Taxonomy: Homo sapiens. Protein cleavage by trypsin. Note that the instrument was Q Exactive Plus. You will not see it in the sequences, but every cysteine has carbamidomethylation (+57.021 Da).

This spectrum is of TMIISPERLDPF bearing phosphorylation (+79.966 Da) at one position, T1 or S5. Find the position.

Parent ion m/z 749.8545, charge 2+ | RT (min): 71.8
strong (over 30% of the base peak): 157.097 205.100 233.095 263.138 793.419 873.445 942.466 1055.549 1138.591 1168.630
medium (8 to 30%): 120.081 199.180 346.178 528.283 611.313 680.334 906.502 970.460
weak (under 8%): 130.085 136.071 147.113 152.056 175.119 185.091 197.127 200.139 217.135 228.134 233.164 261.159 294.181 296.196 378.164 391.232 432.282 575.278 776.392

Fits S5, not T1: b2 at 233.095 and b3 at 346.178. The modification is assigned to S5: TMIIS[Phospho]PERLDPF.

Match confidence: almost certain, 99%
Peak labels:
mz,ion
263.138,y2
233.095,b2
1055.549,y9-98
1138.591,b10-98
205.100,a2
873.445,y7
942.466,y8-98
1168.630,y10-98
611.313,int. PERLD
346.178,b3
120.081,immonium F
528.283,b5-98
776.392,y6
378.164,y3